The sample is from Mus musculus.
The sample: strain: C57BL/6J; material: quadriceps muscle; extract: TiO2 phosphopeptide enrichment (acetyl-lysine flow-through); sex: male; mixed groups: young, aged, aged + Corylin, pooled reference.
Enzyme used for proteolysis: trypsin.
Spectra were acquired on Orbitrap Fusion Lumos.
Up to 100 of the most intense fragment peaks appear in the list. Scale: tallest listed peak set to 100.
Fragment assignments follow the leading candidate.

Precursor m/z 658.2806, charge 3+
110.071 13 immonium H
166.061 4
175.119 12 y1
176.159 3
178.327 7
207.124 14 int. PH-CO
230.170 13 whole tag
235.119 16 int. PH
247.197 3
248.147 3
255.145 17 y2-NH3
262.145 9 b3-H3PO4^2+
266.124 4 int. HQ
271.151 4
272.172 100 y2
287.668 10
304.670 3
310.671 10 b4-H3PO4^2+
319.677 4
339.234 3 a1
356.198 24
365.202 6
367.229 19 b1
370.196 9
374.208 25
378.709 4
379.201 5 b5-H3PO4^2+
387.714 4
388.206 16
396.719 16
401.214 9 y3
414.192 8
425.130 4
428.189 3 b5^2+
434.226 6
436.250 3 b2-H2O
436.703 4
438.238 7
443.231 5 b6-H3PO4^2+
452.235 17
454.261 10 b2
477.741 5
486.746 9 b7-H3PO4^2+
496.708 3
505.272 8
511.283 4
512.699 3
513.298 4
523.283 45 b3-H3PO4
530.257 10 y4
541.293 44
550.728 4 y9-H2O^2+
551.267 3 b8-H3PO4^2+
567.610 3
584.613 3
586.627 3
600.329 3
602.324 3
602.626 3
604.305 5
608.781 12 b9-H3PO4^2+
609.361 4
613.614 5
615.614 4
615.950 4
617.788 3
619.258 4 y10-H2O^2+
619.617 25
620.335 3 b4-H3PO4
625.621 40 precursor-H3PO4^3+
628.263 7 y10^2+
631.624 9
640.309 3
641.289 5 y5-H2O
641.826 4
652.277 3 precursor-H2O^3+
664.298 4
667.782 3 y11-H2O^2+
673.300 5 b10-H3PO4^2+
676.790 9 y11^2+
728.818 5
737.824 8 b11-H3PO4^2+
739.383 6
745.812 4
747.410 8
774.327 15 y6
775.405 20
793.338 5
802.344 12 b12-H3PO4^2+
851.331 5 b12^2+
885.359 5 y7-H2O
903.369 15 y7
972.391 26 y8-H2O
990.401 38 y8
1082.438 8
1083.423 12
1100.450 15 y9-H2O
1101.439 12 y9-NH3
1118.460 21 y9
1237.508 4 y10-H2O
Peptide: (+229.16)-HSS(+79.97)PHQSEDEEEPR (65%); (+229.16)-HSSPHQS(+79.97)EDEEEPR (30%)
Too few site-determining ions to place the modification firmly.
Observed mass: 1971.820 Da